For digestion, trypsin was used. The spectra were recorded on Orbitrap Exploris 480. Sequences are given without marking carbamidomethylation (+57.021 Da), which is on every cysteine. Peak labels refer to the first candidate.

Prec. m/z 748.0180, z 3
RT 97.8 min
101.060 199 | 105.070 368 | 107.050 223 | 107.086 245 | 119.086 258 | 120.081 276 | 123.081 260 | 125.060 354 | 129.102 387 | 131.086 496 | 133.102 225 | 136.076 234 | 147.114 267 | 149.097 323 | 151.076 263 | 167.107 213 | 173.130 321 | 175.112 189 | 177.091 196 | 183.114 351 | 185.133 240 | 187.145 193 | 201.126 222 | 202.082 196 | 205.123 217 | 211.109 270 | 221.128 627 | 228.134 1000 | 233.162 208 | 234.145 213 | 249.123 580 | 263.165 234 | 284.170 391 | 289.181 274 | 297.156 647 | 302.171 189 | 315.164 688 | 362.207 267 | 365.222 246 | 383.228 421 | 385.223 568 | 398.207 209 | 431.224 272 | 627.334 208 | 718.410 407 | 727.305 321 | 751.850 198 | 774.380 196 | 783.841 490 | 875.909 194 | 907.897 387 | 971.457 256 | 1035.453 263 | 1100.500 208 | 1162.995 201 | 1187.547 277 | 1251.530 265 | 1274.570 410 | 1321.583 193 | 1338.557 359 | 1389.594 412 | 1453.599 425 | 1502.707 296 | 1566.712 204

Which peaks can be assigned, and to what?
- 147.114: y1+
- 284.170: y2+
- 385.223: y3+
- 627.334: y5+
- 774.380: y6+
- 1035.453: y8+
- 1251.530: y10+
- 1338.557: y11+
- 1453.599: y12+
- 727.305: y12++
- 783.841: y13++
- 907.897: y15++
- 228.134: b2+
- 315.164: b3+
- 129.102: y1-H2O+
- 971.457: y8-CH4SO+
- 1100.500: y9-CH4SO+
- 1274.570: y11-CH4SO+
- 1389.594: y12-CH4SO+
- 211.109: b2-NH3+
- 297.156: b3-H2O+
- 302.171: SIT internal
- 362.207: ITF internal
- 120.081: immonium F

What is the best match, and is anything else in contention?
1. INSITFLDSSENM(ox)M(ox)EITHK (high)

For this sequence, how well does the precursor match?
Against the calculated m/z of 748.0171, the error is +1.3 ppm.

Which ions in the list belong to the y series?
y1, y2, y3, y5, y6, y8, y10, y11, y12, y13 and y15.

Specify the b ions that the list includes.
b2 and b3.

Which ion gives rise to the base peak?
m/z 228.134 is due to b2+, that is, the first 2 residues (IN), charge 1+.